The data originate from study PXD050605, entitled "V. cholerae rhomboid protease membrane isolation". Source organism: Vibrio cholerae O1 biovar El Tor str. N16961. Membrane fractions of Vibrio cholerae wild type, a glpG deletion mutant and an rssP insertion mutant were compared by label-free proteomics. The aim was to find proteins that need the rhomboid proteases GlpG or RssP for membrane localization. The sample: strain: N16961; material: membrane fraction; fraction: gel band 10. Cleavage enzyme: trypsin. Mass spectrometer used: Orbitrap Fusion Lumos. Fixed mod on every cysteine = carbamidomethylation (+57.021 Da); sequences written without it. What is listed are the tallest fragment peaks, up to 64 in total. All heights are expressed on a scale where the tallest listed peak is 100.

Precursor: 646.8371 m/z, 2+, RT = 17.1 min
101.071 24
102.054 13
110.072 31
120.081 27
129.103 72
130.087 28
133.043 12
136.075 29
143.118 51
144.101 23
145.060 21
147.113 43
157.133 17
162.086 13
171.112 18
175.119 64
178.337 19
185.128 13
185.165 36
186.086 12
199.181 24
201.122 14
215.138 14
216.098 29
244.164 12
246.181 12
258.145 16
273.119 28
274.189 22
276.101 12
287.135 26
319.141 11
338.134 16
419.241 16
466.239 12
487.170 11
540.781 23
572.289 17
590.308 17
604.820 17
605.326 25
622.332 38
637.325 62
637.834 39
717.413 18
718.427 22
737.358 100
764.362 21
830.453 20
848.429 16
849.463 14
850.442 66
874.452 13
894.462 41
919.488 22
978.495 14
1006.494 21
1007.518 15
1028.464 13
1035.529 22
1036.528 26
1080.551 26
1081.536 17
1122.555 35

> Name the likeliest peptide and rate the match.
{"GISGQIDGVQYR": "90%"}

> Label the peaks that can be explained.
* 175.12 = y(1) +R
* 466.24 = y(3) +QY
* 622.33 = y(5) +GV
* 737.36 = y(6) +D
* 850.44 = y(7) +I
* 978.50 = y(8) +Q
* 1035.53 = y(9) +G
* 1122.56 = y(10) +S
* 171.11 = b(2) +GI
* 258.15 = b(3) +S
* 143.12 = a(2)
* 637.83 = precursor-18^2+
* 273.12 = SGQ internal
* 101.07 = imm(Q)
* 136.08 = imm(Y)
* 1036.53 = y(9) isotope

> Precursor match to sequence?
The m/z calculates to 646.8333, so the error is +5.9 ppm.

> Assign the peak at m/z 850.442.
m/z: 850.442 | Ion: y(7) | Description: the last 7 residues (IDGVQYR), charge 1+

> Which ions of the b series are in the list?
b2 and b3.